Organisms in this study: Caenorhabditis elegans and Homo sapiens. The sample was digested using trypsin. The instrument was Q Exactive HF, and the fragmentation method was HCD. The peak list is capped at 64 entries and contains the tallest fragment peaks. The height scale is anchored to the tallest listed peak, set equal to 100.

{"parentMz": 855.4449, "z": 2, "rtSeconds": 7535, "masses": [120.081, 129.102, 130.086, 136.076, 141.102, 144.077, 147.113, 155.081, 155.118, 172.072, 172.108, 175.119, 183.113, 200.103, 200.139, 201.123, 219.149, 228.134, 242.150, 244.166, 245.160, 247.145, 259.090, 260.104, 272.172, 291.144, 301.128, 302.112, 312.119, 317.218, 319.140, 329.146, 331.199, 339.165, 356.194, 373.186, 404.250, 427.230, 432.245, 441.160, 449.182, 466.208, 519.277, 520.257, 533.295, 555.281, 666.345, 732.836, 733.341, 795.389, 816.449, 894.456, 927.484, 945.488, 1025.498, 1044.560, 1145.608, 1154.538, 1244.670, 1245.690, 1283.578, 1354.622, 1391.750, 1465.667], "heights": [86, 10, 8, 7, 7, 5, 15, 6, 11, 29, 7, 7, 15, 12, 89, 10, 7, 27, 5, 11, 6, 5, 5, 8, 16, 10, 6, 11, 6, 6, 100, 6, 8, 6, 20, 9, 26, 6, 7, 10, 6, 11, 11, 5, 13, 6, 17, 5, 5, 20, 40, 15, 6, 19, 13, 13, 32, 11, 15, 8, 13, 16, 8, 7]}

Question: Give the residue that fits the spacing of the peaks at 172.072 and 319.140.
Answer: Taking the difference yields 147.068, in agreement with phenylalanine (F), residue mass 147.068.

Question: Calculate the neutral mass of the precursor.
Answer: 1708.875 Da [(m/z − 1.00728) × 2].

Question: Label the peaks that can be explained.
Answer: {"120.081": "imm(F)", "129.102": "y1-H2O+", "130.086": "y1-NH3+", "144.077": "a2+", "147.113": "y1+", "172.072": "b2+", "183.113": "internal VT-H2O", "201.123": "internal VT", "219.149": "internal FV-CO", "244.166": "y2+", "247.145": "internal FV", "291.144": "a3+", "301.128": "b3-H2O+", "302.112": "b3-NH3+", "319.140": "b3+", "331.199": "y3+", "432.245": "y4+", "449.182": "b4-NH3+", "466.208": "b4+", "533.295": "y5+", "816.449": "y8+", "927.484": "y9-H2O+", "945.488": "y9+", "1044.560": "y10+", "1145.608": "y11+", "1244.670": "y12+", "1391.750": "y13+"}

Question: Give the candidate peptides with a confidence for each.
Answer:
#1 NGFFVTVEPSVTTSPK	high, 99%
Apparently also in the isolation window: NIQAEEMVEFDSGIK/2 at m/z 855.41, with b2+ 228.134, y3+ 317.218, b3+ 356.194, y4+ 404.250, b4+ 427.230, y5+ 519.277, y6+ 666.345, y7+ 795.389, y8+ 894.456, y9+ 1025.498, y10+ 1154.538, y11+ 1283.578, y12+ 1354.622